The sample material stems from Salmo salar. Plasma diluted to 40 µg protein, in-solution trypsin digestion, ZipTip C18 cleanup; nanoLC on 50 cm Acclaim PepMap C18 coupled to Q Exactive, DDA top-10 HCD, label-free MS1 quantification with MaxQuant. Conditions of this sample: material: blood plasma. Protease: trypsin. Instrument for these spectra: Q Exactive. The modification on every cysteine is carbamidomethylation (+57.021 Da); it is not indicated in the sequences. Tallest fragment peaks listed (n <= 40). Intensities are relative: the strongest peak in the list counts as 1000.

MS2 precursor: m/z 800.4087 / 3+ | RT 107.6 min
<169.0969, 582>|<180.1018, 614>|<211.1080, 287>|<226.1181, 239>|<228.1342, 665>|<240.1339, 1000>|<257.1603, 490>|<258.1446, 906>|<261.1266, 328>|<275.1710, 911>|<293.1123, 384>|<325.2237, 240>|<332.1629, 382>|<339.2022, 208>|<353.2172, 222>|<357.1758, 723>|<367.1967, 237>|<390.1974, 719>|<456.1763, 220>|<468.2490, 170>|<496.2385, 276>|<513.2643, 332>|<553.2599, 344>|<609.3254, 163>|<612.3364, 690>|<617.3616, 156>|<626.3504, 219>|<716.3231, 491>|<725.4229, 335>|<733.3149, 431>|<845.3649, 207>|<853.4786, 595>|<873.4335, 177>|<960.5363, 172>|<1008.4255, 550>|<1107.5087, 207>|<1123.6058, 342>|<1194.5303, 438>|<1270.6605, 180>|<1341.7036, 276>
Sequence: VQEVGVLQPAAISVYEYYN[Deamidated]QK 0.99
PTMs: deamidation on N19
Chemical formula: C110H167N25O35
Bond coverage: 13 of 20
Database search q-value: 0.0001
Assigned peaks: 169.0969 is int PA | 211.1080 is b(2)-NH3+ | 226.1181 is int QP | 228.1342 is b(2)+ | 240.1339 is int PAA | 257.1603 is y(2)-H2O+ | 258.1446 is y(2)-NH3+ | 275.1710 is y(2)+ | 293.1123 is int YE | 339.2022 is int LQP | 353.2172 is int PAAI | 357.1758 is b(3)+ | 390.1974 is y(3)+ | 456.1763 is int YEY | 496.2385 is b(5)-NH3+ | 513.2643 is b(5)+ | 553.2599 is y(4)+ | 612.3364 is b(6)+ | 716.3231 is y(5)+ | 725.4229 is b(7)+ | 845.3649 is y(6)+ | 853.4786 is b(8)+ | 1008.4255 is y(7)+ | 1194.5303 is y(9)+